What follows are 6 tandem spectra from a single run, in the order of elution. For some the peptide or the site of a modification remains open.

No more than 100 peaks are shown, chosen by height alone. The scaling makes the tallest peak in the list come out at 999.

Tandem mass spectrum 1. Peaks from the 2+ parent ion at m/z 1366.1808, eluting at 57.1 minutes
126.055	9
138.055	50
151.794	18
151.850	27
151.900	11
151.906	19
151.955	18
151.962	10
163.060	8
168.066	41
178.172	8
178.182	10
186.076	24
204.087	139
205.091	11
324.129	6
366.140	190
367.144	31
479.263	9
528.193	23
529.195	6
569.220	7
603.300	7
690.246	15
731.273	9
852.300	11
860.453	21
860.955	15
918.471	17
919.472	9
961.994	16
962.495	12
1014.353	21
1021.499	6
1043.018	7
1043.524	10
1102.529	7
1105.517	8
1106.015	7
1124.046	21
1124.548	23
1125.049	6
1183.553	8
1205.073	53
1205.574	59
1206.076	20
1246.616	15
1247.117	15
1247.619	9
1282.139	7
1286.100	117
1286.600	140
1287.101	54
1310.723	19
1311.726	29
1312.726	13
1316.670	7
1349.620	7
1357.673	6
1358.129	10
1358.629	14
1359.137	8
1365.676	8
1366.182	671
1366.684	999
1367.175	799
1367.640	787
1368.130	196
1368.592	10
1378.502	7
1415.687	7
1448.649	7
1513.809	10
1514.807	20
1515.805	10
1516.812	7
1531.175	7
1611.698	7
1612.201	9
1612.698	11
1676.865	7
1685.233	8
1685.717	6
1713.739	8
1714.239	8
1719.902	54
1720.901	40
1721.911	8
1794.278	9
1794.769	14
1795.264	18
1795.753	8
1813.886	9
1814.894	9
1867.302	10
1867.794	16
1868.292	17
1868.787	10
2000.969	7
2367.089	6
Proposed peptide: APAPAAPAAAEPQ[+0.9840]AEAPAAAASSEQ[+0.9840]SVAVK
Est. probability: 35%
Fragment assignments:
y14 1316.67
y19 1813.89
y22^2 +AAE 1043.02
y27^2 1246.62
y28^2 +A 1282.14
b6 479.26
b11 918.47
b16 1415.69
precursor-17^2 1357.67
precursor^2 1366.18
b11+i 919.47
y22^2+i 1043.52
y27^2+i 1247.12
y27^2+2i 1247.62
precursor^2+i 1366.68
precursor^2+2i 1367.18
y19+i 1814.89

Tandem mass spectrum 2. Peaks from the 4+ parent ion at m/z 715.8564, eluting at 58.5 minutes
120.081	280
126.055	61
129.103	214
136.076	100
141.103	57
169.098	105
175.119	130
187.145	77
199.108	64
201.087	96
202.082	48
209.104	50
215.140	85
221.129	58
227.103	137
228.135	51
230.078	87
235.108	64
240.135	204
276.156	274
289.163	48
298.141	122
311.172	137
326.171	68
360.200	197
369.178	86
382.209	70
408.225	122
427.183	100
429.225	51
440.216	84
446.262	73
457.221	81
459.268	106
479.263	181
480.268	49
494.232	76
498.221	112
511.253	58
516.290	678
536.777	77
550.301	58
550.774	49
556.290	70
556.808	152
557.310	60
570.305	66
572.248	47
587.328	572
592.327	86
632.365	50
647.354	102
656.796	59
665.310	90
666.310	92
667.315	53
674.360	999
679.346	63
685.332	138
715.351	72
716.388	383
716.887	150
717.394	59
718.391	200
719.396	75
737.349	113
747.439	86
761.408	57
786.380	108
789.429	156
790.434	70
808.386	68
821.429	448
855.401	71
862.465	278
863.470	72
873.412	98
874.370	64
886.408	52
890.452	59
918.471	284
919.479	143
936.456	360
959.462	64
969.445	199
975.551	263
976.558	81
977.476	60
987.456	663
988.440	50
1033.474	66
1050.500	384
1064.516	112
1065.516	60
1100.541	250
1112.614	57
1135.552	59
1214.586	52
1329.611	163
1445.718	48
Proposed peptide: APAPAAPAAAEPQAEAPAAAASSEQ[+0.9840]SVAVKE picked at isotope +1
Est. probability: 60%
Close rivals: APAPAAPAAAEPQ[+0.9840]AEAPAAAASSEQ[+0.9840]SVAVKE (30%)
Deamidation and a 13C precursor both add about 1 Da.
Fragment assignments for the first candidate:
y2 +KE 276.16
y4 +AV 446.26
y6 +SV 632.37
y7 +Q[+0.9840] 761.41
y8 +E 890.45
y9 +S 977.48
y10 +S 1064.52
y11 +A 1135.55
y15 1445.72
b2 +AP 169.10
b3 +A 240.14
b5 +PA 408.23
b6 +A 479.26
b8 +PA 647.35
b9 +A 718.39
b10 +A 789.43
b11 +E 918.47
a2 141.10
b6+i 480.27
b9+i 719.40
b10+i 790.43
b11+i 919.48
y10+i 1065.52

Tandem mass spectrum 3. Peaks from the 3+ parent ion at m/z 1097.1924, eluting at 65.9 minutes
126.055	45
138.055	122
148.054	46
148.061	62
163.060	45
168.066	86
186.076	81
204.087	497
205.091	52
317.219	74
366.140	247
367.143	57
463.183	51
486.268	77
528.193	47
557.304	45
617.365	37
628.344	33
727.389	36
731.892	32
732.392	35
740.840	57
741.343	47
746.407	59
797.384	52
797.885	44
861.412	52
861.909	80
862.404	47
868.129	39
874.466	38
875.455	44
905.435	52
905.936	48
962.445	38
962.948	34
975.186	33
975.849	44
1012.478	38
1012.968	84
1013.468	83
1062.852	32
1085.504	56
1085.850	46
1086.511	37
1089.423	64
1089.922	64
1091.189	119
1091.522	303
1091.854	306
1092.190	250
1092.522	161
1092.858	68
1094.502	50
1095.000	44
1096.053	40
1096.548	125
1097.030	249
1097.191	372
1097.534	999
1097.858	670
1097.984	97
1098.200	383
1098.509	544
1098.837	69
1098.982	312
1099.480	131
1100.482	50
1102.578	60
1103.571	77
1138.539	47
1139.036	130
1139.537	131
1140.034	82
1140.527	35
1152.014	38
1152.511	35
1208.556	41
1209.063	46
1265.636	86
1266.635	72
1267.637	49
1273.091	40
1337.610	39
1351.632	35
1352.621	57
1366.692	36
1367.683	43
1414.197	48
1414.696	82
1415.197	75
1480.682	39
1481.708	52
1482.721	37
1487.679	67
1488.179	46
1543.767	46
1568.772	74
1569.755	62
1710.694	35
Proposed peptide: FEGEPATHTQPGVQ[+0.9840]LQSN[+0.9840]TYDLQESNVGLK
Est. probability: 55%
Close rivals: FEGEPATHTQ[+0.9840]PGVQLQSN[+0.9840]TYDLQESNVGLK (35%)
The peaks do not settle the modification site.
Fragment assignments for the first candidate:
y3 +GLK 317.22
y6 +SNV 617.37
y7 +E 746.41
y8 +Q 874.47
y10 +DL 1102.58
y11 +Y 1265.64
y12 +T 1366.69
y13 +N[+0.9840] 1481.71
y26^2 1414.20
b4 463.18
b13 1351.63
b14 +Q[+0.9840] 1480.68
b14^2 740.84
b15^2 +L 797.38
b16^2 +Q 861.41
b18^2 +SN[+0.9840] 962.45
b19^2 +T 1012.97
b20^2 +Y 1094.50
b21^2 +D 1152.01
b22^2 +L 1208.56
b20-18^2 1085.50
precursor-18^3 1091.19
precursor-17^3 1091.52
precursor^3 1097.19
b14^2+i 741.34
b15^2+i 797.89
b16^2+i 861.91
b16^2+2i 862.40
b18^2+i 962.95
b19^2+i 1013.47
precursor-17^3+i 1091.85
precursor-17^3+2i 1092.19
precursor-17^3+3i 1092.52
b20^2+i 1095.00
precursor^3+i 1097.53
precursor^3+2i 1097.86
precursor^3+3i 1098.20
y10+i 1103.57
b21^2+i 1152.51
b22^2+i 1209.06
y11+i 1266.64
y11+2i 1267.64
y26^2+i 1414.70
y26^2+2i 1415.20
y13+i 1482.72

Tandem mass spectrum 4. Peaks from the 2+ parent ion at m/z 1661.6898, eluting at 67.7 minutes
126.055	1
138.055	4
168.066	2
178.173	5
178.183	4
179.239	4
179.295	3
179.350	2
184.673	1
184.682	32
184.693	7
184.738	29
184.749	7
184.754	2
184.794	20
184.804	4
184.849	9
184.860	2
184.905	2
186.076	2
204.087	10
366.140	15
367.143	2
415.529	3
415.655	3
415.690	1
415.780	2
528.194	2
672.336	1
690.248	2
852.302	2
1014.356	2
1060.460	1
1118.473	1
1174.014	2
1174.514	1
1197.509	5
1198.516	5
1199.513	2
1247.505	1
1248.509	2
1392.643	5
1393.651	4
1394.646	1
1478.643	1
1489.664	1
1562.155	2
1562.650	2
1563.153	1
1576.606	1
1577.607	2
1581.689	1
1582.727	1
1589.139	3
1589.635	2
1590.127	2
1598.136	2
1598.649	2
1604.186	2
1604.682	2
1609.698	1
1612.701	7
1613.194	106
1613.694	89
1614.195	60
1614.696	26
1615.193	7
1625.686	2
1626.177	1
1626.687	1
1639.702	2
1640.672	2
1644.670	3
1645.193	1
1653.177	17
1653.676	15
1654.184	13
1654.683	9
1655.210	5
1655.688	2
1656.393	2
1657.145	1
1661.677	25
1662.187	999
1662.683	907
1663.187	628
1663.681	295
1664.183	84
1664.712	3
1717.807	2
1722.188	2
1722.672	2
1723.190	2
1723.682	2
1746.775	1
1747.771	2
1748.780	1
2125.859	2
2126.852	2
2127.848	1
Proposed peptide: AELEEMEEVHPS[+79.9663]DEEEEETKAESFYQK
Est. probability: 45%
Close rivals: AELEEMEEVHPSDEEEEET[+79.9663]KAESFYQK (5%)
The peaks do not settle the modification site.
Fragment assignments for the first candidate:
y5 672.34
y14 1746.78
y17 +PS[+79.9663]D 2125.86
b9 1060.46
b10 +H 1197.51
b13 +PS[+79.9663]D 1576.61
b13-98 1478.64
precursor-98^2 1612.70
precursor-17^2 1653.18
precursor^2 1661.68
b10+i 1198.52
b10+2i 1199.51
b13+i 1577.61
precursor-17^2+i 1653.68
precursor-17^2+2i 1654.18
precursor-17^2+3i 1654.68
y14+i 1747.77
y14+2i 1748.78
y17+i 2126.85
y17+2i 2127.85

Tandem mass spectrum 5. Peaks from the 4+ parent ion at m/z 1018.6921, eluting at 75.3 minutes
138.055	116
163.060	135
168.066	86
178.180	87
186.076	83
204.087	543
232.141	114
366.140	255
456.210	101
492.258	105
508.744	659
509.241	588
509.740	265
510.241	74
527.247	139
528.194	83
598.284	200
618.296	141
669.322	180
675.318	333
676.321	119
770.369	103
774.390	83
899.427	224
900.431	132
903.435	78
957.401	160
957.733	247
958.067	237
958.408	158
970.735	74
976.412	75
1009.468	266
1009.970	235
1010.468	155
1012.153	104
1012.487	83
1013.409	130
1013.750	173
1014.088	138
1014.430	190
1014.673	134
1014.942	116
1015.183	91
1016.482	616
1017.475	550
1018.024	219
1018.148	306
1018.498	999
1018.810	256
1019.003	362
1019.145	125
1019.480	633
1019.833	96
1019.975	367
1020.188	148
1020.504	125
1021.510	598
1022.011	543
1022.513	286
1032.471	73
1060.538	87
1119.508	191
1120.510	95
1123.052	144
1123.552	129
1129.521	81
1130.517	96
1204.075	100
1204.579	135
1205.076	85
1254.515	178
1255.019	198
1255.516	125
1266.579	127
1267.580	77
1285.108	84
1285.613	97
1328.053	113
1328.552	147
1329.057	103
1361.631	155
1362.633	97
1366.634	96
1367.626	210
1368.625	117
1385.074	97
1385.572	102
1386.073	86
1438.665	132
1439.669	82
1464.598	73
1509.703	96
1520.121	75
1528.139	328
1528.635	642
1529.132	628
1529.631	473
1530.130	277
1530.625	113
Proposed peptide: DNSGSHGSPTSGMLHGVFFSC[+57.0215]N[+0.9840]TEFNTGQPPQDSPYGR picked at isotope +1
Est. probability: 90%
Theoretical neutral mass: 4069.7232 Da
Fragment assignments:
y2 +GR 232.14
y4 +PY 492.26
y9 1016.48
y9^2 508.74
b24^2 1254.52
b25^2 +F 1328.05
b26^2 +N 1385.07
b27^3 +T 957.40
b28^3 +G 976.41
b29^2 +Q 1528.14
b27^3+i 957.73
b27^3+2i 958.07
b27^3+3i 958.41
b24^2+i 1255.02
b24^2+2i 1255.52
b25^2+i 1328.55
b25^2+2i 1329.06
b26^2+i 1385.57
b26^2+2i 1386.07
b29^2+i 1528.64
b29^2+2i 1529.13
b29^2+3i 1529.63

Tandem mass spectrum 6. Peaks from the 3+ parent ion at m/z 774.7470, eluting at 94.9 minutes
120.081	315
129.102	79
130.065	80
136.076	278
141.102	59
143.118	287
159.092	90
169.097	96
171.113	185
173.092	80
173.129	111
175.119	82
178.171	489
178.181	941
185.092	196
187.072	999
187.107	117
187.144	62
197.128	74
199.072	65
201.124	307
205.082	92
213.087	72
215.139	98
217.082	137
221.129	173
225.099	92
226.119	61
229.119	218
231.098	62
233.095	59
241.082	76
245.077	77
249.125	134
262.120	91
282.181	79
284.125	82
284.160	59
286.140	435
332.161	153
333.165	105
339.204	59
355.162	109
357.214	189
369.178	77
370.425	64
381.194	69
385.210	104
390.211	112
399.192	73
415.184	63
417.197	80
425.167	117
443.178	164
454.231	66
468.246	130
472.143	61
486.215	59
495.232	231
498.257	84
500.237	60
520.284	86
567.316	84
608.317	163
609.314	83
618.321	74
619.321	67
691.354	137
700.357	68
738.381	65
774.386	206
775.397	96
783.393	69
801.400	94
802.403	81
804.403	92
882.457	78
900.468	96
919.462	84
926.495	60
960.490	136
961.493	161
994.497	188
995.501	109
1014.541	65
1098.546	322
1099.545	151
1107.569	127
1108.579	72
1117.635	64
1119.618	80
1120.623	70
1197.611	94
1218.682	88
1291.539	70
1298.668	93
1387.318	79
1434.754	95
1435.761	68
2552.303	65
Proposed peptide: VADVSISEVTTLLGNVHSPVVEG
Est. probability: 90%
Theoretical neutral mass: 2321.2115 Da
Error: +3.3 ppm
Fragment assignments:
y2 +EG 205.08
y10 994.50
b2 +VA 171.11
b3 +D 286.14
b4 +V 385.21
b8 801.40
b9 +V 900.47
y2-18 187.07
y9-18 919.46
b5-18 454.23
b6-18 567.32
b8-18 783.39
b9-18 882.46
a2 143.12
a4 357.21
int SPV 284.16
int SISE 417.20
b8+i 802.40
y10+i 995.50

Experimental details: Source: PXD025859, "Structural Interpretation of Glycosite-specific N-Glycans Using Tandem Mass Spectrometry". Sample details: organism: Mus musculus; material: brain; treatment: sialidase. Proteins were proteolysed with trypsin. Fragment spectra were generated by HCD and measured on Orbitrap Fusion Lumos.